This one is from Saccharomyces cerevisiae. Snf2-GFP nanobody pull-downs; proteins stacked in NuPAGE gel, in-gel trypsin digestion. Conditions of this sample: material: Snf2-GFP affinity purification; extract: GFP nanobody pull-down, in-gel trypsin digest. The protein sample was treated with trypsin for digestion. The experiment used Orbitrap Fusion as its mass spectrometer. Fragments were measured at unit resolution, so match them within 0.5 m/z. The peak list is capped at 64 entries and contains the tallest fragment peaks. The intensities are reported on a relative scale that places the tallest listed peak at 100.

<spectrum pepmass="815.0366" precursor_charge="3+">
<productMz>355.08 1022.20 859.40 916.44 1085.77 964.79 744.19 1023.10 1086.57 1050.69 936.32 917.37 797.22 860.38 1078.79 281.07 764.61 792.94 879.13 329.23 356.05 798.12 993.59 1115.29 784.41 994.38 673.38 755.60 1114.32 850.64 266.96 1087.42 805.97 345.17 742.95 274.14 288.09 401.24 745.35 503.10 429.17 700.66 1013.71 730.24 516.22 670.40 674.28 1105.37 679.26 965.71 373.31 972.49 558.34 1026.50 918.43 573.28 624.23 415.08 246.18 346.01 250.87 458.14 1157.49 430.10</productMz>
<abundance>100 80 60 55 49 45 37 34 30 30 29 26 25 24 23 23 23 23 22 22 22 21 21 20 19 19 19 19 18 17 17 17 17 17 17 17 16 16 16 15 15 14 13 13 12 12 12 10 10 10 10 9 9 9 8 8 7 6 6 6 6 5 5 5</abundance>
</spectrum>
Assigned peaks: 329.23 is y3, 558.34 is y5, 673.38 is y6, 859.40 is y8, 972.49 is y9, 879.13 is y16++, 936.32 is y17++, 964.79 is y18++, 1022.20 is y19++, 1078.79 is y20++, 1114.32 is y21++, 288.09 is b3, 401.24 is b4, 516.22 is b5, 573.28 is b6, 679.26 is b13++, 792.94 is b15++, 1026.50 is b10-NH3, 670.40 is b13-H2O++ or b7-NH3, 744.19 is y7 or b8, 850.64 is y15++ or b16++, 860.38 is y8 M+1
Sequences that fit:
- SEAIDGNGE(cam)IKGENIDADNDGPR	weak, 55%
- SE(cam)AIDGNGEIKGENIDADNDGPR	very weak, 5%
Same sequence; the site is what is uncertain.
Measured neutral mass: 2442.088 Da